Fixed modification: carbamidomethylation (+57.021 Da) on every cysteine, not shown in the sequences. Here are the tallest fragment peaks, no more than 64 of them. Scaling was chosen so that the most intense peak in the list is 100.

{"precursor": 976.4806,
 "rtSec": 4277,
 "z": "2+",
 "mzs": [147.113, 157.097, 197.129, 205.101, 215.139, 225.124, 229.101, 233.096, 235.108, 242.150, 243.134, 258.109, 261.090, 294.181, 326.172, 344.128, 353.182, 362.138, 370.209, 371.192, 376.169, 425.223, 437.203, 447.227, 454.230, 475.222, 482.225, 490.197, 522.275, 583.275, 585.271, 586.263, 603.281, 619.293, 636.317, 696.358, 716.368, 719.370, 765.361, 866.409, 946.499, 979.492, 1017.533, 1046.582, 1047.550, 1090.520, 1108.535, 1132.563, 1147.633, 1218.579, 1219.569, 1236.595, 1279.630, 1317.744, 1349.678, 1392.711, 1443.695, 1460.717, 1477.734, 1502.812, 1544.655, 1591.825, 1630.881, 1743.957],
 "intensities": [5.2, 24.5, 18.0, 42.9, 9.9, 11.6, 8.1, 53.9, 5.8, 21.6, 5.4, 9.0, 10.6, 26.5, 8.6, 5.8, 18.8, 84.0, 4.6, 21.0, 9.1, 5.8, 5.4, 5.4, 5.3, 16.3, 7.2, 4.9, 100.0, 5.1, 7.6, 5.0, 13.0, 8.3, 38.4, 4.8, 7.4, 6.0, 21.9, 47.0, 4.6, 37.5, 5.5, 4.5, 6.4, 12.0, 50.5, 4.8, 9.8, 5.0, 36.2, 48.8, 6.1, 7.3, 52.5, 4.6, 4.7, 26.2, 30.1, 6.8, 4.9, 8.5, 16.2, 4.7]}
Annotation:
147.113 → y1
294.181 → y2
425.223 → y3
522.275 → y4
636.317 → y5
765.361 → y6
866.409 → y7
979.492 → y8
1108.535 → y9
1236.595 → y10
1349.678 → y11
1477.734 → y12
233.096 → b2
362.138 → b3
475.222 → b4
603.281 → b5
716.368 → b6
619.293 → y5-17
1090.520 → y9-18
1218.579 → y10-18
1219.569 → y10-17
1460.717 → y12-17
344.128 → b3-18
585.271 → b5-18
205.101 → a2
447.227 → a4
197.129 → internal-LT-18
215.139 → internal-LT
225.124 → internal-EI-18
229.101 → internal-PM
242.150 → internal-IQ
243.134 → internal-EI
258.109 → internal-QE
261.090 → internal-ME
353.182 → internal-EIQ-18
370.209 → internal-QLQ
371.192 → internal-EIQ
376.169 → internal-PMF
Sequences that fit:
* TMEIQLQELTENPMFK | 99%
Formula: C85H138N20O28S2; Monoisotopic mass: 1950.9431 Da; Error: +1.8 ppm; Explained intensity: 84%; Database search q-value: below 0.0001; Precursor neutral mass: 1950.947 Da; Order not fixed by the main ion series: T1-M2

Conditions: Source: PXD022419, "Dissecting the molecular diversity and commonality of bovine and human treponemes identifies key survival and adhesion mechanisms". Experimental condition: organism: Treponema phagedenis; material: cell pellet. enzyme=trypsin. The instrument was Q Exactive.